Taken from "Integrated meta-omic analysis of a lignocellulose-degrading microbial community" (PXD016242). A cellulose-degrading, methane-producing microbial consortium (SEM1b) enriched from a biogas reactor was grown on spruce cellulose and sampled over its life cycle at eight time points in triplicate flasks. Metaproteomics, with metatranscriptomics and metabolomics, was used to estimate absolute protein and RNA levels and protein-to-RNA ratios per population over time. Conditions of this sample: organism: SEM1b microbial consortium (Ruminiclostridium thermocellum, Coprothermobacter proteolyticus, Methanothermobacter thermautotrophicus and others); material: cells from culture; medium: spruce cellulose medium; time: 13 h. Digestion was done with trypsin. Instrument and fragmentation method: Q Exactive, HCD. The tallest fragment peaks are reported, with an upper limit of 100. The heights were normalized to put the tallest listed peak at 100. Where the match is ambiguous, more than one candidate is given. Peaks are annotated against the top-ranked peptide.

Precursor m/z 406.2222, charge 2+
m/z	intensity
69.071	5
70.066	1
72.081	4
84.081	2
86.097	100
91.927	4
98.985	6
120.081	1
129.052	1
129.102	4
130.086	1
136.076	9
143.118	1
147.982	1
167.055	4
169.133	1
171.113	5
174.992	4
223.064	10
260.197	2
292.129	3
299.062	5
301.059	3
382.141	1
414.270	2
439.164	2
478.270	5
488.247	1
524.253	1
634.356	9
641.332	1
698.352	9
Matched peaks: 260.20 = y2, 478.27 = y4, 641.33 = y5, 698.35 = y6, 171.11 = b2, 129.10 = y1-18, 130.09 = y1-17, 414.27 = y4-64, 634.36 = y6-64, 488.25 = b5-64, 143.12 = a2, 292.13 = int(GYA), 382.14 = int(YAM[Oxidation]), 439.16 = int(GYAM[Oxidation]), 84.08 = imm(K-17), 86.10 = imm(L/I), 136.08 = imm(Y)
Match: IGYAM[Oxidation]IK (confidence 95%)
Modified residues: oxidation on M5
Calculated monoisotopic mass: 810.4310 Da
Precursor error: -1.4 ppm
Intensity explained: 75%
Bond coverage: 4 of 6
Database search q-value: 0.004
Stretches of unproven order: A4-M5, I6-K7